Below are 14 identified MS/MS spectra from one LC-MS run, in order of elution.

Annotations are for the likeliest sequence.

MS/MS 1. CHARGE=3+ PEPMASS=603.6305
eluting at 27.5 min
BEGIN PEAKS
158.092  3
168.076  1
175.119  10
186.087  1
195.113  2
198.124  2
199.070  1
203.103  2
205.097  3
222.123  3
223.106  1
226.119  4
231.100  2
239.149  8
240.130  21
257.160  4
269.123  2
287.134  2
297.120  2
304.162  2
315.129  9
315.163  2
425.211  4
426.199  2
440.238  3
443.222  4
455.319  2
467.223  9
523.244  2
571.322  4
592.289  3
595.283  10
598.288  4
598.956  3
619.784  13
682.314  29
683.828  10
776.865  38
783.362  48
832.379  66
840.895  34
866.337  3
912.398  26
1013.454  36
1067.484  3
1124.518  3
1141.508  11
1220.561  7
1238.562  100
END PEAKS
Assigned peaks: [(1238.562, "y10"), (832.379, "y14-NH3²⁺"), (783.362, "y6"), (776.865, "y13²⁺"), (1013.454, "y8"), (840.895, "y14²⁺"), (682.314, "y5"), (912.398, "y7"), (240.130, "b2-NH3"), (619.784, "y10²⁺"), (1141.508, "y9"), (175.119, "y1"), (683.828, "y11²⁺"), (595.283, "y4"), (315.129, "internal QGE"), (467.223, "y3"), (239.149, "b2-H2O"), (1220.561, "y10-H2O"), (571.322, "b5"), (425.211, "b4-H2O"), (226.119, "internal PQ"), (443.222, "b4"), (257.160, "b2"), (158.092, "y1-NH3"), (440.238, "b8-H2O²⁺"), (297.120, "internal QGE-H2O"), (287.134, "y2-NH3"), (426.199, "b4-NH3"), (315.163, "internal GEK"), (304.162, "y2"), (198.124, "internal PQ-CO"), (186.087, "internal QG")]
Candidate peptides: {"KQGEKPQTETSQYER": 0.99}
Precursor error: -0.2 ppm | Backbone bonds with an ion: 13 of 14

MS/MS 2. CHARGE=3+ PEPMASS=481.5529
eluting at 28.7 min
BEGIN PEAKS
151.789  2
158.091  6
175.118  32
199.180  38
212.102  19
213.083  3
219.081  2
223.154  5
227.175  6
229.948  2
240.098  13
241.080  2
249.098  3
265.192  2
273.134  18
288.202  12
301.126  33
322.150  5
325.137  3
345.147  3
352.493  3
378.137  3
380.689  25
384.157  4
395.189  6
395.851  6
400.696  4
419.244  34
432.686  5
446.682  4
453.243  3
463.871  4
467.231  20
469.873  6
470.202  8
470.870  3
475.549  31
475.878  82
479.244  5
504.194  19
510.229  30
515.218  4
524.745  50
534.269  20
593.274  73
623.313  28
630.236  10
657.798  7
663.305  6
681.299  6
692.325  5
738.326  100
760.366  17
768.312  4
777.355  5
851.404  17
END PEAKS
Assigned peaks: [(475.878, "prec-NH3³⁺"), (593.274, "y9²⁺"), (524.745, "y8²⁺"), (419.244, "y3"), (175.118, "y1"), (475.549, "prec-H2O³⁺"), (467.231, "y7²⁺"), (534.269, "y4"), (504.194, "b8-NH3²⁺"), (240.098, "b2-H2O"), (288.202, "y2"), (657.798, "y10²⁺"), (663.305, "y5"), (158.091, "y1-NH3"), (395.851, "y9³⁺"), (777.355, "y6"), (515.218, "internal DRNE"), (446.682, "b7-NH3²⁺"), (378.137, "b3-NH3"), (325.137, "b5-NH3²⁺"), (241.080, "b2-NH3")]
Candidate peptides: {"QEHDRNEDMIR": 0.99}
Precursor error: +0.0 ppm | Backbone bonds with an ion: 10 of 10

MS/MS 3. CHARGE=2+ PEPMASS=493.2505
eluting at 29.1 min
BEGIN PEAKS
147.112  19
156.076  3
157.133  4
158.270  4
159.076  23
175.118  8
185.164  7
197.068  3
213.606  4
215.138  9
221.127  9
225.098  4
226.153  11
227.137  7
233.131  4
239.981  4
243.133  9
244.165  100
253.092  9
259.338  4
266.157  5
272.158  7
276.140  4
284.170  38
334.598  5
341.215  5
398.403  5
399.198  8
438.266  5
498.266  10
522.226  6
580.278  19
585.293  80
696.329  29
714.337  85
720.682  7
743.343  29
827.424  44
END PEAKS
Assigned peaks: [(244.165, "a3"), (714.337, "y6"), (585.293, "y5"), (827.424, "y7"), (284.170, "y2"), (696.329, "y6-H2O"), (159.076, "b2"), (147.112, "y1"), (498.266, "y4"), (243.133, "internal LE"), (215.138, "internal LE-CO"), (253.092, "internal DH"), (399.198, "y3"), (272.158, "b3"), (225.098, "internal DH-CO")]
Candidate peptides: {"SALESVDHK": 0.99}
Precursor error: -1.2 ppm | Backbone bonds with an ion: 7 of 8

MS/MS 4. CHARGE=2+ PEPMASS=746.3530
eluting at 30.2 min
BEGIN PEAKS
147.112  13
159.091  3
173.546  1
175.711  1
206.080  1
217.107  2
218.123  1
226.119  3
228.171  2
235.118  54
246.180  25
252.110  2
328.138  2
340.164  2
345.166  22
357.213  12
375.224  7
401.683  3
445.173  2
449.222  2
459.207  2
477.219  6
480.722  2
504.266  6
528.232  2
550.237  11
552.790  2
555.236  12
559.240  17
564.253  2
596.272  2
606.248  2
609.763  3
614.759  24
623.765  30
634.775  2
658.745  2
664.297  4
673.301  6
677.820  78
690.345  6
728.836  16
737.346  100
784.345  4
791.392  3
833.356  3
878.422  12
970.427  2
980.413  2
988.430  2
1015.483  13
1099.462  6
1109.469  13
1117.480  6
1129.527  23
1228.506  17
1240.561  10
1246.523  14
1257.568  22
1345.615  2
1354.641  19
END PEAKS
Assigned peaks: [(737.346, "prec-H2O²⁺"), (677.820, "y11²⁺"), (235.118, "b2"), (623.765, "b10²⁺"), (246.180, "y2"), (614.759, "b10-H2O²⁺"), (1129.527, "y9"), (345.166, "b3-H2O"), (1354.641, "y11"), (1228.506, "b10-H2O"), (559.240, "b9²⁺"), (1246.523, "b10"), (147.112, "y1"), (1015.483, "y8"), (357.213, "y3-H2O"), (878.422, "y7"), (550.237, "b9-H2O²⁺"), (1240.561, "y10-NH3"), (375.224, "y3"), (690.345, "y5"), (1099.462, "b9-H2O"), (477.219, "b4"), (504.266, "y4"), (1117.480, "b9"), (673.301, "b11²⁺"), (784.345, "b7-H2O"), (664.297, "b11-H2O²⁺"), (401.683, "b7²⁺"), (791.392, "y6"), (226.119, "internal PQ"), (159.091, "imm. W"), (970.427, "b8-H2O"), (988.430, "b8"), (564.253, "internal PQNHS"), (449.222, "a4"), (340.164, "internal PQN"), (459.207, "b4-H2O"), (228.171, "y2-H2O"), (596.272, "b5-H2O"), (217.107, "b2-H2O"), (445.173, "internal WEE"), (252.110, "internal NH")]
Candidate peptides: {"HPQNHSTWEEVK": 0.99}
Precursor error: +0.8 ppm | Backbone bonds with an ion: 11 of 11

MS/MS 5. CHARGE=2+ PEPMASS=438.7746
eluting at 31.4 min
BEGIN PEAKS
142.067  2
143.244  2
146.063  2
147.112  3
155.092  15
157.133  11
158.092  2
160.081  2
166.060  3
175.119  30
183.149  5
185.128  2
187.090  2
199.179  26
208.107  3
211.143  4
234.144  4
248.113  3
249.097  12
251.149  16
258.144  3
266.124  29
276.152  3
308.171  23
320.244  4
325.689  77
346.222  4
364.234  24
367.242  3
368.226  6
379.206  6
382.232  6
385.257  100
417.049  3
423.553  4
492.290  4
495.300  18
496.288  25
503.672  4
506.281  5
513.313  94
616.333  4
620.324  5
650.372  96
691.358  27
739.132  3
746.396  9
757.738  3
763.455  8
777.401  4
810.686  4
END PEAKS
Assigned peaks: [(385.257, "y3"), (650.372, "y5"), (513.313, "y4"), (325.689, "y5²⁺"), (175.119, "y1"), (266.124, "internal HQ"), (199.179, "a2"), (496.288, "y4-NH3"), (364.234, "b3"), (495.300, "y4-H2O"), (251.149, "internal LH"), (763.455, "y6"), (382.232, "y6²⁺"), (368.226, "y3-NH3"), (379.206, "internal LHQ"), (183.149, "internal PL-CO"), (346.222, "b3-H2O"), (211.143, "internal PL"), (492.290, "b4"), (367.242, "y3-H2O"), (158.092, "y1-NH3")]
Candidate peptides: {"LLHQPLR": 0.98}
Precursor error: +0.6 ppm | Backbone bonds with an ion: 5 of 6

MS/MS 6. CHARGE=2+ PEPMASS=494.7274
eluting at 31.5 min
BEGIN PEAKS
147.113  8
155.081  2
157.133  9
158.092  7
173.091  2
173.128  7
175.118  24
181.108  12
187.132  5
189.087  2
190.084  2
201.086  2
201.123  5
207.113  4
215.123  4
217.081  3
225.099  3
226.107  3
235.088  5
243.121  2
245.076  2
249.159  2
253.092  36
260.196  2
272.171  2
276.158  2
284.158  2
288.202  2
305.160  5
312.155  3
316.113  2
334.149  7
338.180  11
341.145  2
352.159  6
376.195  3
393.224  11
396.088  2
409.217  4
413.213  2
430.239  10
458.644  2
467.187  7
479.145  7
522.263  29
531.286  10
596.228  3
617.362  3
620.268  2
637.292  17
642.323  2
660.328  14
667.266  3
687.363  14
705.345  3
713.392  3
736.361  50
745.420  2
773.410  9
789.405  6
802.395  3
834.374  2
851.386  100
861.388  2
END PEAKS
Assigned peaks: [(851.386, "y7"), (736.361, "y6"), (253.092, "b2"), (522.263, "y4"), (175.118, "y1"), (637.292, "y5"), (393.224, "y3"), (467.187, "b4"), (158.092, "y1-NH3"), (334.149, "b3-H2O"), (352.159, "b3"), (305.160, "y2-NH3"), (225.099, "a2"), (596.228, "b5"), (217.081, "internal DE-CO"), (376.195, "y3-NH3"), (667.266, "b6"), (201.086, "internal EA"), (173.091, "internal EA-CO"), (316.113, "internal DEA"), (620.268, "y5-NH3"), (245.076, "internal DE")]
Candidate peptides: {"HDVDEAFR": 0.99}
Precursor error: -0.8 ppm | Backbone bonds with an ion: 7 of 7

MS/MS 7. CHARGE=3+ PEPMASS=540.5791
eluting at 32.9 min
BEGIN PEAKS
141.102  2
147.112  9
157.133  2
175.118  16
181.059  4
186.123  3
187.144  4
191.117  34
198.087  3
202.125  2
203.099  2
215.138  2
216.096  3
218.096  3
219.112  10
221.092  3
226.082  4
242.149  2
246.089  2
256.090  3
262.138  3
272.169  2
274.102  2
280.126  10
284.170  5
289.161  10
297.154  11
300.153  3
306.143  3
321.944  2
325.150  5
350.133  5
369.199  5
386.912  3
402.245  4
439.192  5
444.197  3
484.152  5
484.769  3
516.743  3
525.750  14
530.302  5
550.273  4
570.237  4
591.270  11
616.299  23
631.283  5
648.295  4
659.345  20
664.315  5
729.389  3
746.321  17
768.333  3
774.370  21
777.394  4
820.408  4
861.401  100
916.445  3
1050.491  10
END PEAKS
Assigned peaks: [(525.750, "y9²⁺"), (297.154, "a3"), (591.270, "y10²⁺"), (1050.491, "y9"), (147.112, "y1"), (664.315, "y5"), (284.170, "y2"), (325.150, "b3"), (439.192, "b4"), (550.273, "y4"), (777.394, "y6"), (226.082, "b2"), (570.237, "b5"), (648.295, "y11²⁺"), (516.743, "y9-H2O²⁺"), (256.090, "internal GSE-H2O"), (198.087, "a2"), (274.102, "internal GSE")]
Candidate peptides: {"[Gln->pyro-Glu]-QNVNMGSEINHEHK": 0.99}
Precursor error: -0.2 ppm | Backbone bonds with an ion: 9 of 13
Probable co-eluting peptide: AFSDEQINR [z=2] - y1 175.118, b2 219.112, y2 289.161, b3 306.143, y3 402.245, y4 530.302, y5 659.345, y6 774.370, y7 861.401

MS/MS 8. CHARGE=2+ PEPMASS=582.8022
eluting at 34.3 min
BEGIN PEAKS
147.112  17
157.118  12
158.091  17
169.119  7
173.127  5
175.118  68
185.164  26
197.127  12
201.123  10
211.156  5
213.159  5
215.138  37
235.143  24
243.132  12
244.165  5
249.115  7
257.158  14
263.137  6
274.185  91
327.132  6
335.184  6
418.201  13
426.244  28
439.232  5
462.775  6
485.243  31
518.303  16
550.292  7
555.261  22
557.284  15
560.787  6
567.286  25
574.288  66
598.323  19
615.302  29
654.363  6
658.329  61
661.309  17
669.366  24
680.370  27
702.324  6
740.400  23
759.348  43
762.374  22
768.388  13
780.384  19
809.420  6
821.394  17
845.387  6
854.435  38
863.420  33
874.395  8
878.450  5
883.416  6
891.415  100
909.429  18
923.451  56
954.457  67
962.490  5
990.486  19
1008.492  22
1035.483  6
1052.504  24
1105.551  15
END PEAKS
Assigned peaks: [(891.415, "b7"), (274.185, "y2"), (175.118, "y1"), (574.288, "prec-NH3²⁺"), (863.420, "a7"), (615.302, "b5"), (1008.492, "y8"), (762.374, "b6"), (990.486, "b8"), (780.384, "y6"), (909.429, "y7"), (158.091, "y1-NH3"), (257.158, "y2-NH3"), (874.395, "b7-NH3"), (550.292, "y4"), (962.490, "a8")]
Candidate peptides: {"RVETEFEVR": 0.99}
Precursor error: -3.1 ppm | Backbone bonds with an ion: 7 of 8 | Source protein: Protein ORGANELLE TRANSCRIPT PROCESSING 51 (AXX17_At2g10950, A0A178VNK6) | Protein positions: 143-151 | Taxon: Arabidopsis thaliana

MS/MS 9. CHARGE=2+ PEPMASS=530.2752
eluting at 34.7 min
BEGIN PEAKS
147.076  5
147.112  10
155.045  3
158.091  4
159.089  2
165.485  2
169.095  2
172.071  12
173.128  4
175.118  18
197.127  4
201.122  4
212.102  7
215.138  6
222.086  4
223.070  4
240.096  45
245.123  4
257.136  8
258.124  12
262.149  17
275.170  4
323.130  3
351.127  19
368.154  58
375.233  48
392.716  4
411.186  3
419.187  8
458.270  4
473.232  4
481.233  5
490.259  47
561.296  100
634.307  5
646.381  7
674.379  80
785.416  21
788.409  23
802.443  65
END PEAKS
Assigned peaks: [(561.296, "y5"), (674.379, "y6"), (802.443, "y7"), (368.154, "b3-H2O"), (375.233, "y3"), (490.259, "y4"), (240.096, "b2-H2O"), (785.416, "y7-NH3"), (175.118, "y1"), (262.149, "y2"), (481.233, "b4-H2O"), (201.122, "internal LS"), (173.128, "internal LS-CO"), (473.232, "y4-NH3"), (392.716, "y7-H2O²⁺"), (158.091, "y1-NH3"), (245.123, "y2-NH3")]
Candidate peptides: {"EQQLADLSR": 0.99}
Precursor error: +0.2 ppm | Backbone bonds with an ion: 7 of 8 | Source protein: Mitogen-activated protein kinase kinase 4 (MKK4, O80397) | Protein positions: 170-178 | Taxon: Arabidopsis thaliana

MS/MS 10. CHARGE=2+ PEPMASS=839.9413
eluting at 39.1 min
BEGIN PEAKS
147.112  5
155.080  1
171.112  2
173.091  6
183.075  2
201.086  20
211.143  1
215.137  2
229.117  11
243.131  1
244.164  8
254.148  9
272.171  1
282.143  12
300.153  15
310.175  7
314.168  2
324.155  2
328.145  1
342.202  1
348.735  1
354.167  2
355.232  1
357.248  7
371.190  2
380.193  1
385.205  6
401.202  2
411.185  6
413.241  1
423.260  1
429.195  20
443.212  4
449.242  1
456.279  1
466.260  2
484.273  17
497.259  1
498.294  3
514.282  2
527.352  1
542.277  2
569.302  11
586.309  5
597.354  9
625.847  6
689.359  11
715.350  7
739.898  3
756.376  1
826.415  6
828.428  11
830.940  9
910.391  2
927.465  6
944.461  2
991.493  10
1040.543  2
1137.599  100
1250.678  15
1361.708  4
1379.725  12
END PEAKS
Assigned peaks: [(1137.599, "y9"), (429.195, "b4"), (201.086, "b2"), (1250.678, "y10"), (300.153, "b3"), (1379.725, "y11"), (282.143, "b3-H2O"), (689.359, "y5"), (229.117, "internal VE"), (569.302, "y9²⁺"), (830.940, "prec-H2O²⁺"), (310.175, "y2"), (715.350, "internal PLTHHE"), (173.091, "a2"), (625.847, "y10²⁺"), (927.465, "y7"), (826.415, "y6"), (411.185, "b4-H2O"), (147.112, "y1"), (586.309, "internal PLTHH"), (1361.708, "y11-H2O"), (739.898, "y12²⁺"), (401.202, "a4"), (1040.543, "y8"), (183.075, "b2-H2O"), (542.277, "b5"), (171.112, "internal AV"), (215.137, "internal LT"), (514.282, "a5"), (342.202, "internal VEL"), (380.193, "internal HEL"), (243.131, "internal EL"), (211.143, "internal LP"), (423.260, "y3")]
Candidate peptides: {"EAVELPLTHHELYK": 0.99}
Precursor error: -2.7 ppm | Backbone bonds with an ion: 11 of 13

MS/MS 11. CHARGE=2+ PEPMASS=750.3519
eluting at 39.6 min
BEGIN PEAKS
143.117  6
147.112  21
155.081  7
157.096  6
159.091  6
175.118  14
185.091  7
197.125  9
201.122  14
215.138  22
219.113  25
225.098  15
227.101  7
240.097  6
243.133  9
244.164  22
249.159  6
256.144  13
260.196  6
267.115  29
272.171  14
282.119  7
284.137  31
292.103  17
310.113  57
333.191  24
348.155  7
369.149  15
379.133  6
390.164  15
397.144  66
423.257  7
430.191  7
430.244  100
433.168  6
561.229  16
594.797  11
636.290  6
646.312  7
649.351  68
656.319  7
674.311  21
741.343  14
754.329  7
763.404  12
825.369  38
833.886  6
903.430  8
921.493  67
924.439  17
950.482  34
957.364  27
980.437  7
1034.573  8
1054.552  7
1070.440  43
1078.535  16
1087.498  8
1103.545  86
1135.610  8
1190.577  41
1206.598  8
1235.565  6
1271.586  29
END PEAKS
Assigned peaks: [(430.244, "y3"), (1103.545, "y9"), (397.144, "b4"), (310.113, "b3"), (1070.440, "b10"), (1190.577, "y10"), (284.137, "internal PW"), (957.364, "b9"), (333.191, "y2"), (147.112, "y1"), (674.311, "internal PYGDQI"), (292.103, "b3-H2O"), (561.229, "internal PYGDQ"), (225.098, "internal HS"), (369.149, "a4"), (741.343, "prec-H2O²⁺"), (256.144, "internal PW-CO"), (348.155, "internal SPY"), (282.119, "a3"), (185.091, "internal SP"), (433.168, "internal PYGD"), (379.133, "b4-H2O"), (159.091, "imm. W"), (157.096, "internal SP-CO")]
Candidate peptides: {"DGHSPYGDQIPWK": 0.99}
Precursor error: +3.4 ppm | Backbone bonds with an ion: 6 of 12

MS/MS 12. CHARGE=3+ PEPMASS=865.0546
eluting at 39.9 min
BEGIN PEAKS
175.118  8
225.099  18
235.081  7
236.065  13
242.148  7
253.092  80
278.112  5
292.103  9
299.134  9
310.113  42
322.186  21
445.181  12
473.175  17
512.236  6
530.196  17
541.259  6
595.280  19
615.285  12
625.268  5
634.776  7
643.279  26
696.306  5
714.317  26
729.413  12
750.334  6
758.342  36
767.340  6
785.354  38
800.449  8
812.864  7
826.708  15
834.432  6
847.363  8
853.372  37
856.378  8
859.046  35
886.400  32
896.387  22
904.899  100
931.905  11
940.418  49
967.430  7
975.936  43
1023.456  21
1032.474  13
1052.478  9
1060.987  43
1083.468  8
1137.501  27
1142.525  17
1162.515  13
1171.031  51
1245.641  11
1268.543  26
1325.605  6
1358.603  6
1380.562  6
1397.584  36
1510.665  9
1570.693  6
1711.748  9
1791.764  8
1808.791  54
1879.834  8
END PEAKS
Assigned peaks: [(904.899, "y15²⁺"), (253.092, "b2"), (1808.791, "y15"), (1171.031, "y21²⁺"), (940.418, "y16²⁺"), (1060.987, "y19²⁺"), (975.936, "y17²⁺"), (310.113, "b3"), (785.354, "b8"), (758.342, "y6"), (1397.584, "y11"), (859.046, "prec-H2O³⁺"), (886.400, "y7"), (1137.501, "y9"), (714.317, "b7"), (643.279, "b6"), (1268.543, "y10"), (896.387, "y15-NH3²⁺"), (1023.456, "y8"), (322.186, "y2"), (595.280, "y5"), (225.099, "a2"), (530.196, "b5"), (473.175, "b4"), (1142.525, "y20²⁺"), (826.708, "y22³⁺"), (1162.515, "y21-NH3²⁺"), (1032.474, "y18²⁺"), (445.181, "a4"), (615.285, "a6"), (931.905, "y16-NH3²⁺"), (1052.478, "y19-NH3²⁺"), (1711.748, "y14"), (299.134, "internal PSN"), (292.103, "b3-H2O"), (1510.665, "y12"), (847.363, "y14-H2O²⁺"), (1879.834, "y16"), (175.118, "y1"), (1791.764, "y15-NH3"), (856.378, "y14²⁺"), (235.081, "b2-H2O"), (634.776, "y10²⁺"), (967.430, "y17-NH3²⁺"), (242.148, "internal GLA"), (812.864, "y13²⁺"), (1380.562, "y11-NH3"), (512.236, "y8²⁺"), (541.259, "internal PSNIE"), (767.340, "b8-H2O"), (1570.693, "b15"), (1325.605, "b13"), (278.112, "internal GYG"), (696.306, "b7-H2O"), (625.268, "b6-H2O")]
Candidate peptides: {"DHGYGLAAPSNIEMNHQYGSEFR": 0.99}
Precursor error: -1.2 ppm | Backbone bonds with an ion: 20 of 22

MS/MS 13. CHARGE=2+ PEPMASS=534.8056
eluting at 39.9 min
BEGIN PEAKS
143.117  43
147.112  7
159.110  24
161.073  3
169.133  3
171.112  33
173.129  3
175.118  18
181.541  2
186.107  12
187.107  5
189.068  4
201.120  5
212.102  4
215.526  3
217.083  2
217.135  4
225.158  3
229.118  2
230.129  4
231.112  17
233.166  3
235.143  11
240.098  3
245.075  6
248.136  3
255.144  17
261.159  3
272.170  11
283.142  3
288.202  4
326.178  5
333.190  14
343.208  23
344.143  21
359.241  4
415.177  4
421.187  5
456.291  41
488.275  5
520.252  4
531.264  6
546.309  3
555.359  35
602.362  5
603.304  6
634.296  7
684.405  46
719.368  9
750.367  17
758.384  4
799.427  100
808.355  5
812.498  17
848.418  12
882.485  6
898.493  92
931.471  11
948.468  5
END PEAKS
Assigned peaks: [(799.427, "y7"), (898.493, "y8"), (684.405, "y6"), (143.117, "a2"), (456.291, "y4"), (555.359, "y5"), (171.112, "b2"), (343.208, "y3"), (344.143, "internal VDE"), (175.118, "y1"), (255.144, "y2-NH3"), (272.170, "y2"), (245.075, "internal DE"), (326.178, "y3-NH3"), (217.083, "internal DE-CO"), (229.118, "internal EV")]
Candidate peptides: {"AVVDEVLAPR": 0.99}
Precursor error: -0.8 ppm | Backbone bonds with an ion: 8 of 9

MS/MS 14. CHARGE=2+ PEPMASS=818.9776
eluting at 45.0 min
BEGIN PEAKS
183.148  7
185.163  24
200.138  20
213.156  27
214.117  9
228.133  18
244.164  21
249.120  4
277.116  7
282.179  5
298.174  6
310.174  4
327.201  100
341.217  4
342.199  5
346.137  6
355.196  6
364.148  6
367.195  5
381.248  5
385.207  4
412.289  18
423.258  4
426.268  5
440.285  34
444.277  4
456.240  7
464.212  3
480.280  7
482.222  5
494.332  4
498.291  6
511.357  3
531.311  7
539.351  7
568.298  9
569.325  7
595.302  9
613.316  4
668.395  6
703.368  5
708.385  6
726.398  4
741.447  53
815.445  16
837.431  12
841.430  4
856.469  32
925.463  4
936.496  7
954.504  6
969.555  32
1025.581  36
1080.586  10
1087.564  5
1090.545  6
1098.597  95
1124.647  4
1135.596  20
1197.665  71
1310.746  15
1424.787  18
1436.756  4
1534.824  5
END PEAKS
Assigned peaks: [(327.201, "b3"), (1098.597, "y10"), (1197.665, "y11"), (741.447, "y7"), (440.285, "b4"), (969.555, "y9"), (856.469, "y8"), (213.156, "b2"), (185.163, "a2"), (244.164, "y2"), (200.138, "internal NL-CO"), (412.289, "a4"), (228.133, "internal NL"), (1424.787, "y13"), (1310.746, "y12"), (1080.586, "y10-H2O"), (214.117, "internal VN"), (539.351, "b5"), (531.311, "y5"), (456.240, "internal NLVE"), (298.174, "internal PLS"), (668.395, "b6"), (498.291, "internal PLSSI"), (426.268, "y4-H2O"), (342.199, "internal LVE"), (385.207, "internal PLSS"), (310.174, "b3-NH3"), (444.277, "y4"), (423.258, "b4-NH3"), (511.357, "a5")]
Candidate peptides: {"LVNLVEIDPLSSIPK": 0.99}
Precursor error: -2.5 ppm | Backbone bonds with an ion: 10 of 14 | Source protein: U2A (AXX17_At1g09720, A0A178WA06) | Protein positions: 100-114 | Taxon: Arabidopsis thaliana

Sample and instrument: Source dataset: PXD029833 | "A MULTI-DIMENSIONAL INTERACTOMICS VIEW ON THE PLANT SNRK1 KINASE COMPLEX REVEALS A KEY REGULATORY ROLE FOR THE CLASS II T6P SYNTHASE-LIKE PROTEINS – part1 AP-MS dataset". The sample under study is from Arabidopsis thaliana. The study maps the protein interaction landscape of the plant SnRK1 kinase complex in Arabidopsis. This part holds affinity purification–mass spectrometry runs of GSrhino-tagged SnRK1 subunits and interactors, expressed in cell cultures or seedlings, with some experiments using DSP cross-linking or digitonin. Protease used: trypsin.